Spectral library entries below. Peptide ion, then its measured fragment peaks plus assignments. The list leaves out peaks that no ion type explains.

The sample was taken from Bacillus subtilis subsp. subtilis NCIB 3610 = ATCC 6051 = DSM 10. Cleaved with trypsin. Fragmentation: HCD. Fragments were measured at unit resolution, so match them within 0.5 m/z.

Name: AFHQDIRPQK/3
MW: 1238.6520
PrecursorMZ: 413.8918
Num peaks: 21
219.1 41 b2
253.1 153 y6+++
257.2 82 y2-H2O
321.4 999 y5++
338.2 108 b3-H2O
341.3 171 y8+++
354.1 40 y3-H2O
356.1 174 b3
372.2 116 y3
442.9 69 y7++
467.2 67 b4-NH3
511.5 665 y8++
528.2 120 y4
599.1 205 b5
600.1 46 b5 isotope
641.3 153 y5
642.3 57 y5 isotope
756.3 159 y6
757.2 70 y6 isotope
884.4 180 y7
885.5 76 y7 isotope
Confidence: 99%

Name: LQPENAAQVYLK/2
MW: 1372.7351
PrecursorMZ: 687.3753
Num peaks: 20
214.2 60 a2
225.1 358 b2-NH3
242.1 589 b2
260.2 126 y2
423.3 161 y3
424.1 39 y3 isotope
522.2 140 y4
566.9 746 y10++
621.9 103 y11-H2O++
650.3 139 y5
721.3 189 y6
722.4 46 y6 isotope
792.6 166 y7
906.4 309 y8
907.4 137 y8 isotope
1035.4 158 y9
1036.5 71 y9 isotope
1115.5 40 y10-NH3
1132.6 999 y10
1133.7 535 y10 isotope
Confidence: 99%

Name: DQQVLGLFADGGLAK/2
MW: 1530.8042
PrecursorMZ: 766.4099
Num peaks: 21
218.2 117 y2
226.2 116 b2-H2O
244.2 681 b2
344.1 250 a3
354.2 118 b3-H2O
355.2 278 b3-NH3
372.2 976 b3
373.1 165 b3 isotope
443.2 173 a4
445.2 422 y5
471.1 520 b4
560.2 198 y6
631.2 309 y7
778.4 469 y8
779.4 120 y8 isotope
891.4 183 y9
948.5 999 y10
949.6 277 y10 isotope
1061.6 843 y11
1062.6 362 y11 isotope
1160.7 305 y12
Confidence: 99%

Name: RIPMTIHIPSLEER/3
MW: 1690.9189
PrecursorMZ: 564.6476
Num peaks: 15
270.2 100 b2
304.1 145 y2
365.6 129 y6++ or y9+++
425.5 969 b7++
547.2 143 y9++
599.3 143 b5
633.2 101 y5
684.4 203 a6
712.3 563 b6
713.4 336 b6 isotope
730.3 999 y6
759.3 88 b13++ or y13-H2O++
843.3 90 y7
849.5 98 b7
850.5 64 b7 isotope
Confidence: 99%

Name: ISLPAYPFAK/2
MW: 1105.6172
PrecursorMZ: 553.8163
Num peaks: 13
201.1 268 b2
296.2 181 b3-H2O
397.3 999 y7++
411.3 66 b4
453.9 190 y8++
462.2 623 y4
463.1 189 y4 isotope
545.0 93 p-H2O++
625.2 194 y5
696.4 255 y6
793.4 948 y7
794.3 399 y7 isotope
993.4 135 y9
Confidence: 99%